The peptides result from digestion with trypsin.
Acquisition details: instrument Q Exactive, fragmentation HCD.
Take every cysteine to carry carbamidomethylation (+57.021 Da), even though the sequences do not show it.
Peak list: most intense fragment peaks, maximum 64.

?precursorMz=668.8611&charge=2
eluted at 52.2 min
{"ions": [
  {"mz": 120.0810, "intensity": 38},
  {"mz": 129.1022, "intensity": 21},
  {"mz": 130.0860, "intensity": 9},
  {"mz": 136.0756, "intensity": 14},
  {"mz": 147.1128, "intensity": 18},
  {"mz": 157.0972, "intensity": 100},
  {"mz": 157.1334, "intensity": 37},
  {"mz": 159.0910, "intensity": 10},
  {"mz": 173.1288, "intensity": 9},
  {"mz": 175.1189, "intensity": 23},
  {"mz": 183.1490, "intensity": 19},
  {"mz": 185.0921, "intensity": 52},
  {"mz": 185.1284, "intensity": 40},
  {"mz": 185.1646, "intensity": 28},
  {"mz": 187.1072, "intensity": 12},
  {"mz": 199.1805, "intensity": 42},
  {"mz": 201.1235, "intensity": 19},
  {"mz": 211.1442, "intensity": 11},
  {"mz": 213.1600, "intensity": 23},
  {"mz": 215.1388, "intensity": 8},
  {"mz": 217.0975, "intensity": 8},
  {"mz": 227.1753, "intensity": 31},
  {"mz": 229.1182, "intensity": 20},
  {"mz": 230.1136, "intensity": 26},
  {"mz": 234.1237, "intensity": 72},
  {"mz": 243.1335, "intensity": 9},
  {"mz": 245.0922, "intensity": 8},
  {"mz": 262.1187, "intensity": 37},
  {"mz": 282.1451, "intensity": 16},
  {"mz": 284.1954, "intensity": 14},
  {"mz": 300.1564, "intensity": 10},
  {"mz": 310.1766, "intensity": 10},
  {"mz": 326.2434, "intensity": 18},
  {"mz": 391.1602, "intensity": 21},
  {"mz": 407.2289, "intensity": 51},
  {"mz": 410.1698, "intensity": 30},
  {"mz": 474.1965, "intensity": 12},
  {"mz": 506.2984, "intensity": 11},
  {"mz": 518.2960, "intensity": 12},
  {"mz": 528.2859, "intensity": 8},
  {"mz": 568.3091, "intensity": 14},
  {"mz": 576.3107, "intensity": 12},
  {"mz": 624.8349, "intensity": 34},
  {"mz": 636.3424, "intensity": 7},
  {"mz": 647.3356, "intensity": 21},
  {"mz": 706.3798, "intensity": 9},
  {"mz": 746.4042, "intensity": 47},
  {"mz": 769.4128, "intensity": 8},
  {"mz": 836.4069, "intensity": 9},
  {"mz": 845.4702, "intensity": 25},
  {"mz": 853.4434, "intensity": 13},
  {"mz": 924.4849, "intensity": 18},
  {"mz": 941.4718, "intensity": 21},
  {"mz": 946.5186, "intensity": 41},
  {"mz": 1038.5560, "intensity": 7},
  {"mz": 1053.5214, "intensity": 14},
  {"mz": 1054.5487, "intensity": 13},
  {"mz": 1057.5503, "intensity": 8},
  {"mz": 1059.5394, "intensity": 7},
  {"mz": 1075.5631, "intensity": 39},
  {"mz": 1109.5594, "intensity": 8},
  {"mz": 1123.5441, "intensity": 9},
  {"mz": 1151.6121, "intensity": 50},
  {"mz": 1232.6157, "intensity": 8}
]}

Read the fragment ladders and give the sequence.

Given a precursor m/z of 668.8611 and a charge of 2+, the neutral mass equals 1335.708 Da.

Series: y; read from: C-terminus; start: water plus a proton (19.018):
y1 147.1128: +128.0950 = K
y2 310.1766: +163.0638 = Y
y3 407.2289: +97.0523 = P
y4 506.2984: +99.0695 = V
y6 706.3798: +200.0814 = a gap, perhaps A + E
y7 853.4434: +147.0636 = F
y8 924.4849: +71.0415 = A
y9 1053.5214: +129.0365 = E
Last y -> MH+ (whole peptide): 283.19 = a gap that this step does not resolve

Series: b; read from: N-terminus; start: a proton (1.007):
b2 185.1284: +184.1211 = a gap, perhaps A + L/I
b3 284.1954: +99.0670 = V

Reading, N- to C-terminus: [184.1211 Da]VEAF[200.0814 Da]VPYK (unresolved stretches are given as masses).

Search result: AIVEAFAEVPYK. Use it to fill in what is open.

- AI: calculated 184.121, observed 184.1211
- AE: calculated 200.080, observed 200.0814
The whole peptide comes to 1335.707 Da, against 1335.708 measured.

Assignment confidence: 0.99
Assignments: imm(F) (120.0810) | y1-H2O (129.1022) | y1-NH3 (130.0860) | imm(Y) (136.0756) | y1 (147.1128) | a2 (157.1334) | b2 (185.1284) | internal VEA-H2O (282.1451) | b3 (284.1954) | internal VEA (300.1564) | y2 (310.1766) | y3 (407.2289) | y4 (506.2984) | y11-NH3 2+ (624.8349) | y6 (706.3798) | y7-NH3 (836.4069) | y7 (853.4434) | y8 (924.4849) | y9 (1053.5214)